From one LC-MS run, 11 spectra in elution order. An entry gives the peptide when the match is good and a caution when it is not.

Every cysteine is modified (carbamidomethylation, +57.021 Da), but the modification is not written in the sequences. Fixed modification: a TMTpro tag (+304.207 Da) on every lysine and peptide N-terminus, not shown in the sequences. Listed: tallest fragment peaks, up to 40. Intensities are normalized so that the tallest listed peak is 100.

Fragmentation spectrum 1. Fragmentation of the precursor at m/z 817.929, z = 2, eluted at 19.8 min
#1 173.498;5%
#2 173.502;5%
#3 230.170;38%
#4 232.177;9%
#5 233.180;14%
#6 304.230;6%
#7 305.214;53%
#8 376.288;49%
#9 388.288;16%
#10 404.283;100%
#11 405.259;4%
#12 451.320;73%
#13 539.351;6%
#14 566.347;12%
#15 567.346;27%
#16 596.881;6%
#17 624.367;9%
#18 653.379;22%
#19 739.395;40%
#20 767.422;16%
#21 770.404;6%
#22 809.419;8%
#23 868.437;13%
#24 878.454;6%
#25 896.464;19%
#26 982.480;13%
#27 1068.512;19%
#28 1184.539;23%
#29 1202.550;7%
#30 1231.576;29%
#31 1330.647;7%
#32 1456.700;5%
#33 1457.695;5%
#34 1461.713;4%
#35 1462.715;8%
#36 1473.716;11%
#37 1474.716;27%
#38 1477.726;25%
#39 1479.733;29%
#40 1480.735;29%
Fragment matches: 451.320 = y1, 566.347 = y2, 653.379 = y3, 767.422 = y4, 896.464 = y5, 1068.512 = y7, 1231.576 = y8, 404.283 = b1, 567.346 = b2, 624.367 = b3, 739.395 = b4, 868.437 = b5, 982.480 = b6, 1184.539 = b8, 878.454 = y5-H2O, 376.288 = a1, 539.351 = a2, 809.419 = p-NH3^2, 305.214 = tag ion
Candidate peptides:
- VYGDENSDK (confidence 0.99)
Calculated monoisotopic mass: 1633.8445 Da
Bonds covered: 8 of 8
Protein's organism: Rattus norvegicus
Precursor neutral mass: 1633.843 Da

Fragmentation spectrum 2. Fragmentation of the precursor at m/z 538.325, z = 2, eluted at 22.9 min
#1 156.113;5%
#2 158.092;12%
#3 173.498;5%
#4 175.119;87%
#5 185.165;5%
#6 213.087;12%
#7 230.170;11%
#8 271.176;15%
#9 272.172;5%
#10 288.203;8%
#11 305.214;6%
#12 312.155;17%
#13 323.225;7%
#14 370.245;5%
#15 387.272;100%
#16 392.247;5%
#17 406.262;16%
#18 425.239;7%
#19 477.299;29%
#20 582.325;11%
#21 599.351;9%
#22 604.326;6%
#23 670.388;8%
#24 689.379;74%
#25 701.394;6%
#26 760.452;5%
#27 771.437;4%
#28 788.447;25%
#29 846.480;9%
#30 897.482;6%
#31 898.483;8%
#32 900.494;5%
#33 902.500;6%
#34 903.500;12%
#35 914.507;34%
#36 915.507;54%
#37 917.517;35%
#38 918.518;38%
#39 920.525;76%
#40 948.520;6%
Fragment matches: 175.119 = y1, 288.203 = y2, 387.272 = y3, 599.351 = y5, 670.388 = y6, 406.262 = b1, 477.299 = b2, 689.379 = b4, 788.447 = b5, 158.092 = y1-NH3, 271.176 = y2-NH3, 370.245 = y3-NH3, 582.325 = y5-NH3, 760.452 = a5, 213.087 = internal-PD, 312.155 = internal-PDV, 425.239 = internal-PDVL, 305.214 = tag ion
Candidate peptides:
- TAPDVLR (confidence 0.95)
Calculated monoisotopic mass: 1074.6358 Da
Bonds covered: 5 of 6
Protein's organism: Rattus norvegicus
Precursor neutral mass: 1074.635 Da

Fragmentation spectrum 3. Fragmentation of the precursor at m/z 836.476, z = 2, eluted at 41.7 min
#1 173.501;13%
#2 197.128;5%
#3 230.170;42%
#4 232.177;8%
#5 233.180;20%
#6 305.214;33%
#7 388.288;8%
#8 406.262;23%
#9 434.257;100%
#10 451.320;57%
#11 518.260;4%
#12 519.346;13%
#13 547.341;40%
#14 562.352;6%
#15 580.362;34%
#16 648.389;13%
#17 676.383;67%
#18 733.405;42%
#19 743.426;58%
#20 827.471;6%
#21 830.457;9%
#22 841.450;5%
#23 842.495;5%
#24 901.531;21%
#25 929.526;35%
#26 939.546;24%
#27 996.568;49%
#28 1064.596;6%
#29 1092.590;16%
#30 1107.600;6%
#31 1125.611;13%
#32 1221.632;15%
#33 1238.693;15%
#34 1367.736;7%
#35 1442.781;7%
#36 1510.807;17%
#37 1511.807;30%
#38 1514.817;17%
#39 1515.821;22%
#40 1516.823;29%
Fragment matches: 451.320 = y1, 580.362 = y2, 743.426 = y3, 842.495 = y4, 939.546 = y5, 996.568 = y6, 1125.611 = y7, 1238.693 = y8, 434.257 = b1, 547.341 = b2, 676.383 = b3, 733.405 = b4, 830.457 = b5, 929.526 = b6, 1092.590 = b7, 1221.632 = b8, 562.352 = y2-H2O, 1107.600 = y7-H2O, 406.262 = a1, 519.346 = a2, 648.389 = a3, 901.531 = a6, 1064.596 = a7, 827.471 = p-H2O^2, 197.128 = internal-PV, 305.214 = tag ion
Candidate peptides:
- ELEGPVYEK (confidence 0.99)
Calculated monoisotopic mass: 1670.9376 Da
Bonds covered: 8 of 8
Protein's organism: Rattus norvegicus
Precursor neutral mass: 1670.937 Da

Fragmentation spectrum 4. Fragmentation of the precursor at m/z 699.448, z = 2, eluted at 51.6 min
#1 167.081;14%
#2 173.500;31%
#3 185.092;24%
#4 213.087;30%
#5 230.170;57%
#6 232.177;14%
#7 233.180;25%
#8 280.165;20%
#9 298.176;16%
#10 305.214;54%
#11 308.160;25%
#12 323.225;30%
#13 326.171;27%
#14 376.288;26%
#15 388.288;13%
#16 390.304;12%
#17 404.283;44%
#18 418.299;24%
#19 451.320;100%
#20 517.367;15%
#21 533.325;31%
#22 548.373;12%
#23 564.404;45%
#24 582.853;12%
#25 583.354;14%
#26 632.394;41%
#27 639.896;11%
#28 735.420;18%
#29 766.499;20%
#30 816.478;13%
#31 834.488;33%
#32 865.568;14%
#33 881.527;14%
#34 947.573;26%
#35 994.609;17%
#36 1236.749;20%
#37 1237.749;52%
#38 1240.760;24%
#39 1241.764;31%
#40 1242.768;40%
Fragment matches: 451.320 = y1, 564.404 = y2, 766.499 = y4, 881.527 = y5, 994.609 = y6, 404.283 = b1, 517.367 = b2, 632.394 = b3, 834.488 = b5, 947.573 = b6, 816.478 = b5-H2O, 376.288 = a1, 305.214 = tag ion
Candidate peptides:
- VLDTTLK (confidence 0.95)
Calculated monoisotopic mass: 1396.8787 Da
Bonds covered: 5 of 6
Protein's organism: Rattus norvegicus
Precursor neutral mass: 1396.881 Da

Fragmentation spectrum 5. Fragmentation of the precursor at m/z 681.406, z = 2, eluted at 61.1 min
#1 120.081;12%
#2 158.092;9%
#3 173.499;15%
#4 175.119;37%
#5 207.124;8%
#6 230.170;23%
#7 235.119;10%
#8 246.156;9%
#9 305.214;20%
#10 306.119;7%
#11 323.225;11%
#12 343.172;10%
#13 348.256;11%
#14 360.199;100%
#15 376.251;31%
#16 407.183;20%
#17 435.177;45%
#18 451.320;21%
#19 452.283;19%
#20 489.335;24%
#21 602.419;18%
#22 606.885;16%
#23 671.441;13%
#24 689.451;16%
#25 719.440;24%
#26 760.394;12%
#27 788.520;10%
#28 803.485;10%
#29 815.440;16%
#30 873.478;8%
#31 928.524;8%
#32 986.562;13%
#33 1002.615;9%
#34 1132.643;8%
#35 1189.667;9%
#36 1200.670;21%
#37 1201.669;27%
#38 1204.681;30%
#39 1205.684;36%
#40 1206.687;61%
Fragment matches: 175.119 = y1, 246.156 = y2, 360.199 = y3, 760.394 = y7, 873.478 = y8, 986.562 = y9, 376.251 = b1, 489.335 = b2, 602.419 = b3, 689.451 = b4, 788.520 = b5, 1002.615 = b7, 158.092 = y1-NH3, 343.172 = y3-NH3, 671.441 = b4-H2O, 348.256 = a1, 305.214 = tag ion
Candidate peptides:
- ALLSVVDNAR (confidence 0.99)
Calculated monoisotopic mass: 1360.7999 Da
Bonds covered: 8 of 9
Protein's organism: Rattus norvegicus
Precursor neutral mass: 1360.797 Da

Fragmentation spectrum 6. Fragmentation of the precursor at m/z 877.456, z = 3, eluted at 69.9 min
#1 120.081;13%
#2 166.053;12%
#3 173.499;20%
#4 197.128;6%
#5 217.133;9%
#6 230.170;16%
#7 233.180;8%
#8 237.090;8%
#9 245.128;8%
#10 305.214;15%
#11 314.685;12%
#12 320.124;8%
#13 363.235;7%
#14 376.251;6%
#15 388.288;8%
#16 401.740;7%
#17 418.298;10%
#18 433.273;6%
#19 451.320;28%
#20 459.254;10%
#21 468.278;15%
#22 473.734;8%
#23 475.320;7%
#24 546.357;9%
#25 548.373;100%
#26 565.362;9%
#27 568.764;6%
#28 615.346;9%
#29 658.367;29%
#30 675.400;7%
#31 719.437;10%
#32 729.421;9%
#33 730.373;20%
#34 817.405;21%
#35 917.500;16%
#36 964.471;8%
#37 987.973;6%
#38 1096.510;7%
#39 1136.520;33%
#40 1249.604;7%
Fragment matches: 451.320 = y1, 565.362 = y2, 418.298 = b1, 363.235 = b4^2, 305.214 = tag ion
Candidate peptides:
- LIHGLSMSMDSEEAM[Oxidation]INK (confidence 0.30)
- LQEESDCVTHYTRSAPK via the M+1 peak (confidence 0.15)
- LIHGLSM[Oxidation]SMDSEEAMINK (confidence 0.15)
- LIHGLSMSM[Oxidation]DSEEAMINK (confidence 0.15)
- anything else (confidence 0.25)
Precursor neutral mass: 2629.346 Da

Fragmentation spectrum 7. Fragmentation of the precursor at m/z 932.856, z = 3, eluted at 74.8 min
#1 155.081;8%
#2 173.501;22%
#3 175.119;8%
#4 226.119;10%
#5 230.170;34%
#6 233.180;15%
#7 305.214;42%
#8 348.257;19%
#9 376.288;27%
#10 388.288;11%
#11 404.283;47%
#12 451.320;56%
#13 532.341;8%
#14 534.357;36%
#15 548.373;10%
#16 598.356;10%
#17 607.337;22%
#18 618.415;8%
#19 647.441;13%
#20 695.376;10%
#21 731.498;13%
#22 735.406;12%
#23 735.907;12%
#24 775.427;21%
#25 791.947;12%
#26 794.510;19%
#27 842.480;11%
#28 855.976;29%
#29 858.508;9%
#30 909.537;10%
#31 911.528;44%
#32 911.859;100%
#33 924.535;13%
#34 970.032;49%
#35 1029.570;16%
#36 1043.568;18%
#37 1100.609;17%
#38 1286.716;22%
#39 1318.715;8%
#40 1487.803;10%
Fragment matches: 451.320 = y1, 598.356 = y2, 858.508 = y4, 404.283 = b1, 532.341 = b2, 735.406 = b10^2, 791.947 = b11^2, 855.976 = b12^2, 970.032 = b14^2, 1043.568 = b15^2, 534.357 = y2-CH4SO, 647.441 = y3-CH4SO, 794.510 = y4-CH4SO, 909.537 = y5-CH4SO, 376.288 = a1, 911.528 = p-CH4SO^3, 305.214 = tag ion, 735.907 = b10^2+i, 911.859 = p-CH4SO^3+i
Candidate peptides:
- VQTERPQPQTLQLDFLM[Oxidation]K (confidence 0.99)
Calculated monoisotopic mass: 2795.5501 Da
Bonds covered: 9 of 17
Precursor neutral mass: 2795.546 Da

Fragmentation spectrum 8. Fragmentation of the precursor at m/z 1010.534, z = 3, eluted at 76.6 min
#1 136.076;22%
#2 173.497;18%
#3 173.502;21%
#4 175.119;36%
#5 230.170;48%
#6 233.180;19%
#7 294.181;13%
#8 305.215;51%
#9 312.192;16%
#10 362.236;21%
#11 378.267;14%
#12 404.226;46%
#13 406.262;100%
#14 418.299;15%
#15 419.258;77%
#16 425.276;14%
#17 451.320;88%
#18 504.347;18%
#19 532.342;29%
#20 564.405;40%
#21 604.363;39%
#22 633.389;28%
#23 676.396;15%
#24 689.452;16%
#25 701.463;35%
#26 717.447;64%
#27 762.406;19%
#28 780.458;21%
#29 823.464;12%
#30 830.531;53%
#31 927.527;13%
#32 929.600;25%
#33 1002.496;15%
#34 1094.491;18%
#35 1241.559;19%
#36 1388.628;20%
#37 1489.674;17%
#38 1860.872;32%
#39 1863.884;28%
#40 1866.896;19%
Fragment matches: 451.320 = y1, 564.405 = y2, 701.463 = y3, 406.262 = b1, 604.363 = b3, 717.447 = b4, 830.531 = b5, 929.600 = b6, 1863.884 = y14-NH3, 378.267 = a1, 689.452 = a4, 294.181 = internal-PTL-H2O, 312.192 = internal-PTL, 425.276 = internal-PTLI, 136.076 = Imm-Y, 305.215 = tag ion
Candidate peptides:
- TPTLIVYGDQDPMGSSSFQHLK (confidence 0.90)
Calculated monoisotopic mass: 3028.5825 Da
Bonds covered: 8 of 21
Precursor neutral mass: 3028.580 Da
Likely also present: NITFFSTNCVEGTAR [z=2] - 175.119 = y1, 404.226 = y4, 532.342 = b2, 633.389 = b3, 780.458 = b4, 927.527 = b5, 1094.491 = y10, 1241.559 = y11, 1388.628 = y12, 1489.674 = y13

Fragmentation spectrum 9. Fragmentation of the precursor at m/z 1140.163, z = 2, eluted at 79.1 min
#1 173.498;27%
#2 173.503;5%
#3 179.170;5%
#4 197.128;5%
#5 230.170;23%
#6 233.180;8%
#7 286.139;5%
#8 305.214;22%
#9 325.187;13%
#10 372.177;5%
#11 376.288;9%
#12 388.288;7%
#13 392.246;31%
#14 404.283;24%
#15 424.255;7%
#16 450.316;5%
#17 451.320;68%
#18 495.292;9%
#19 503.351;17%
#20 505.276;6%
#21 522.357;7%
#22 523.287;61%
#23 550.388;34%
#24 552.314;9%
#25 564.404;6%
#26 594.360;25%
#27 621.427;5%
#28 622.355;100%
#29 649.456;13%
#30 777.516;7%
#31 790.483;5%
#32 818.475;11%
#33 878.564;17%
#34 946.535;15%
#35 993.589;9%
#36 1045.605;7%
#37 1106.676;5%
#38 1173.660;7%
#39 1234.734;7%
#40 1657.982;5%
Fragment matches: 451.320 = y1, 550.388 = y2, 649.456 = y3, 777.516 = y4, 878.564 = y5, 993.589 = y6, 1106.676 = y7, 1234.734 = y8, 1657.982 = y12, 392.246 = b1, 523.287 = b2, 622.355 = b3, 818.475 = b5, 946.535 = b6, 1045.605 = b7, 1173.660 = b8, 505.276 = b2-H2O, 495.292 = a2, 594.360 = a3, 790.483 = a5, 197.128 = internal-VP, 325.187 = internal-PVQ, 424.255 = internal-VPVQ, 552.314 = internal-PVQVQ, 305.214 = tag ion
Candidate peptides:
- SMVPVQVQLDTQVVK (confidence 0.99)
Calculated monoisotopic mass: 2278.3216 Da
Bonds covered: 13 of 14
Protein's organism: Rattus norvegicus
Precursor neutral mass: 2278.311 Da

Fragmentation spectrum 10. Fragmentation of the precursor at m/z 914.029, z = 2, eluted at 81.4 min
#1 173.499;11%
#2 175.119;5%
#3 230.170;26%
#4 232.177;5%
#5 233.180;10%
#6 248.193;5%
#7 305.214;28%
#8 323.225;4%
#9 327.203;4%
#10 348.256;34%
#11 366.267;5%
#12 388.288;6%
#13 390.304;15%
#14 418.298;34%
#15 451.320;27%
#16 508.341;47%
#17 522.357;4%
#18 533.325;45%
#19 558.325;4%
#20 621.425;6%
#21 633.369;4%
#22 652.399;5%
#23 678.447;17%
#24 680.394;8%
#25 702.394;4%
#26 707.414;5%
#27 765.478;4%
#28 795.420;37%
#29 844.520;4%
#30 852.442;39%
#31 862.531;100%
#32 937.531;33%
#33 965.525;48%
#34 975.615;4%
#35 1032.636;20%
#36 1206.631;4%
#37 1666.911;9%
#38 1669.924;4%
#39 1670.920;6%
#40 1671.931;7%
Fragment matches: 451.320 = y1, 508.341 = y2, 621.425 = y3, 678.447 = y4, 765.478 = y5, 862.531 = y6, 975.615 = y7, 1032.636 = y8, 418.298 = b1, 533.325 = b2, 680.394 = b3, 795.420 = b4, 852.442 = b5, 965.525 = b6, 1206.631 = b9, 844.520 = y6-H2O, 390.304 = a1, 652.399 = a3, 937.531 = a6, 305.214 = tag ion
Candidate peptides:
- LDFDGLPSGIGK (confidence 0.99)
Calculated monoisotopic mass: 1826.0435 Da
Bonds covered: 11 of 11
Protein's organism: Rattus norvegicus
Precursor neutral mass: 1826.043 Da

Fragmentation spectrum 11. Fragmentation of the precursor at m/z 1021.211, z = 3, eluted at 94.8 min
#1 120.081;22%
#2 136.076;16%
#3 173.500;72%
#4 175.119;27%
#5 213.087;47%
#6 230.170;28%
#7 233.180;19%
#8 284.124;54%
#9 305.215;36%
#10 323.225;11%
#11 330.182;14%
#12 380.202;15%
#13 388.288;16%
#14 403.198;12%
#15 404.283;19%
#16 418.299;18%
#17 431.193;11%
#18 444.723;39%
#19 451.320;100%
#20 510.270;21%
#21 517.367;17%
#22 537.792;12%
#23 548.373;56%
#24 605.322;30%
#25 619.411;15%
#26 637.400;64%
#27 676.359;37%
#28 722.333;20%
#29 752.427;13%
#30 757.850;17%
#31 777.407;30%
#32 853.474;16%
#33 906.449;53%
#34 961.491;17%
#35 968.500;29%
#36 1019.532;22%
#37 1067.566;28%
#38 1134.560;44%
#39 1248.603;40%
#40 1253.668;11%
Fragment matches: 451.320 = y1, 548.373 = y2, 619.411 = y3, 676.359 = b3, 961.491 = b6, 120.081 = Imm-F, 136.076 = Imm-Y, 305.215 = tag ion
Candidate peptides:
- EQNIGDIQVLDGYFVHYFAPK (confidence 0.90)
Calculated monoisotopic mass: 3060.6206 Da
Bonds covered: 5 of 20
Protein's organism: Rattus norvegicus
Precursor neutral mass: 3060.611 Da

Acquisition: The biological material was derived from Rattus norvegicus. The sample: material: whole brain. Protease for the digest: trypsin. The instrument was Orbitrap Fusion, and the fragmentation method was HCD.